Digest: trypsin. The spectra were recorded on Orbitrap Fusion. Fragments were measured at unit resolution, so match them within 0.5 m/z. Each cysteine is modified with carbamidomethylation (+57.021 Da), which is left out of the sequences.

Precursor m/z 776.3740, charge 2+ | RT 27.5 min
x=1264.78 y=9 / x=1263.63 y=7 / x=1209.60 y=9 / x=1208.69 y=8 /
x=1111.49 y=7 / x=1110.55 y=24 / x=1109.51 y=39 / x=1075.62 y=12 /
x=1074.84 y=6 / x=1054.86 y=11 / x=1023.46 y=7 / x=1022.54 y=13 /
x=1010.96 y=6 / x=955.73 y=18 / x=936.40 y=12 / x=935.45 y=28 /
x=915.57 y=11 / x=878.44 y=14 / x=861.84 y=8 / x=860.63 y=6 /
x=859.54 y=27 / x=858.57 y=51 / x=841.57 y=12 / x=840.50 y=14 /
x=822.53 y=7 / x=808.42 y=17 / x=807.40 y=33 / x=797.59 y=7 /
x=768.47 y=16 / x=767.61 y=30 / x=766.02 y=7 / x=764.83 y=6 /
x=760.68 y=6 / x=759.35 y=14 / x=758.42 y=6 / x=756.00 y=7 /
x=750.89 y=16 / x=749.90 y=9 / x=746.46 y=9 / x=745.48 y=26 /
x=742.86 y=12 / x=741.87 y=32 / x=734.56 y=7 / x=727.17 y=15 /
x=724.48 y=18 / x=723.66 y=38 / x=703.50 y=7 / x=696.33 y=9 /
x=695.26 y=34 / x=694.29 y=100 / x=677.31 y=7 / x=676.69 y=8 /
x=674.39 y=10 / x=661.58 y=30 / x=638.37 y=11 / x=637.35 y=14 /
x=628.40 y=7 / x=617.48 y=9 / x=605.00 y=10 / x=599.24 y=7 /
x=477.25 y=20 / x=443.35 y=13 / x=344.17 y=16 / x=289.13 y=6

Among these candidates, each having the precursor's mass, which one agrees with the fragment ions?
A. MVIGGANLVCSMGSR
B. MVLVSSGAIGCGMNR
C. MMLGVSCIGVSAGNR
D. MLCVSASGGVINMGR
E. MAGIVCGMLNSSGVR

B.

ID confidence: 99%
Assignments:
ion	m/z
y2	289.13
b3	344.17
b4	443.35
y4	477.25
b6-H2O	599.24
y12++	605.00
b6	617.48
y5	637.35
y13++	661.58
b7	674.39
y6-NH3	677.31
y6	694.29
y6 isotope	695.26
b8	745.48
b8 isotope	746.46
prec-H2O++	767.61
y7	807.40
y7 isotope	808.42
b9-H2O	840.50
b9	858.57
b9 isotope	859.54
y8	878.44
b10	915.57
y9	935.45
y9 isotope	936.40
y10	1022.54
y10 isotope	1023.46
b11	1075.62
y11	1109.51
y11 isotope	1110.55
y12	1208.69
b13	1263.63